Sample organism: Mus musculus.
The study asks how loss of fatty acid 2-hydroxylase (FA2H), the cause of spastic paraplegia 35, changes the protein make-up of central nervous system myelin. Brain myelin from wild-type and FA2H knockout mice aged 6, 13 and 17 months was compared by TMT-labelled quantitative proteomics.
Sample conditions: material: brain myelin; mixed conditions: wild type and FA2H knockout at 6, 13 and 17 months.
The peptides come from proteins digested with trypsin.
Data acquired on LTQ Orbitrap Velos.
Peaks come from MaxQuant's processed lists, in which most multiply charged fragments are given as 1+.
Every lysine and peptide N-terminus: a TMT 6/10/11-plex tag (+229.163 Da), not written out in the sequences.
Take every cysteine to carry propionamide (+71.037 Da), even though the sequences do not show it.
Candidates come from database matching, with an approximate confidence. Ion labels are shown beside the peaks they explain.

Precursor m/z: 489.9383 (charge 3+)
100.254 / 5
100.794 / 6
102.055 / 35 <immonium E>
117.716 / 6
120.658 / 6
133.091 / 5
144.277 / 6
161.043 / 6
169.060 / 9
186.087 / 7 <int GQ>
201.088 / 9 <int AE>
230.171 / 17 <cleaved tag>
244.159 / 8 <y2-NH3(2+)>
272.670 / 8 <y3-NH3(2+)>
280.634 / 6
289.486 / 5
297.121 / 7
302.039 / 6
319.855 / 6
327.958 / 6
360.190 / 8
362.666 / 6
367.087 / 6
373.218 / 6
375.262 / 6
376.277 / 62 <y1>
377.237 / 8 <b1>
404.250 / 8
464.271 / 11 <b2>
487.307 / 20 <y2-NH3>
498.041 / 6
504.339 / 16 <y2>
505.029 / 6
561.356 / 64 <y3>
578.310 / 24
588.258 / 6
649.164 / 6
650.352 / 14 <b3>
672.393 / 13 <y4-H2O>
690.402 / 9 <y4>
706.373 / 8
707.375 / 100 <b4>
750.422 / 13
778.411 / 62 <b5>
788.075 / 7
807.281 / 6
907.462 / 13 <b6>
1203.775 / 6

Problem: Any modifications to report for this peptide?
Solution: No, none to report.

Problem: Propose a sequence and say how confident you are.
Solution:
1. FSWGAEGQK | 99%

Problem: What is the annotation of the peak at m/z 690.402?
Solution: m/z 690.402: y4, the last 4 residues (EGQK), charge 1+.

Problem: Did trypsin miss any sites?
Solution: No missed sites.

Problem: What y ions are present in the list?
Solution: y1, y2, y3 and y4.